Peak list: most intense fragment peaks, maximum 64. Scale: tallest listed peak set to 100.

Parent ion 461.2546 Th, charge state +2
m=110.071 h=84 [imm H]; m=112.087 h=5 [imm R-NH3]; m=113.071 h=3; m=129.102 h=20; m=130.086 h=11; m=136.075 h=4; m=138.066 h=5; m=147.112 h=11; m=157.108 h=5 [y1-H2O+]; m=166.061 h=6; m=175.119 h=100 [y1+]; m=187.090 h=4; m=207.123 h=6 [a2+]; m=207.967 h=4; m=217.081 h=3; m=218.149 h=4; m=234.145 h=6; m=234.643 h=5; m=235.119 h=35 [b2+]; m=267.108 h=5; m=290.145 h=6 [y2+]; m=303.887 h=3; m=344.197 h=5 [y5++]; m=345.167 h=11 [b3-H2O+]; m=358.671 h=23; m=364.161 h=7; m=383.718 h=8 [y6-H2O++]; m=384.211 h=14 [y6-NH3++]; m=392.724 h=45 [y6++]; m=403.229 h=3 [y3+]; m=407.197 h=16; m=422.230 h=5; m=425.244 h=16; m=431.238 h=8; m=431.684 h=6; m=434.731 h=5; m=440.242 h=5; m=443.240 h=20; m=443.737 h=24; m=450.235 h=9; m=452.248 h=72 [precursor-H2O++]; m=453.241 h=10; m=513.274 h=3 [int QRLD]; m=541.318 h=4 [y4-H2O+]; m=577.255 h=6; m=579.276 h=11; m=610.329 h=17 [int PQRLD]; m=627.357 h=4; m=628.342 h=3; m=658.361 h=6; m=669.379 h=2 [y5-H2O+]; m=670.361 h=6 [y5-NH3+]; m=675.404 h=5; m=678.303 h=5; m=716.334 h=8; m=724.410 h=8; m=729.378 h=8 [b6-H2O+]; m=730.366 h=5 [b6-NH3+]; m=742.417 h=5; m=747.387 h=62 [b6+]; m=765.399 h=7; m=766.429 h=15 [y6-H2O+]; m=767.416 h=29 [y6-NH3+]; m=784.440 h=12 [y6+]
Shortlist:
#1 HPQRLDR 98%
Chemical formula: C38H64N16O11
Explained intensity: 64%
Bonds covered: 5 of 6
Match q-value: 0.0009
Source protein: Heat shock protein beta-2 (HSPB2, Q16082)
Location: 103-109
Observed mass: 920.495 Da

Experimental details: Sample source (organism): Homo sapiens. Sample conditions: material: right atrium biopsy; clinical group: mitral valve regurgitation; fraction: 10. Proteins were proteolysed with trypsin. Run on Q Exactive, fragmented with HCD.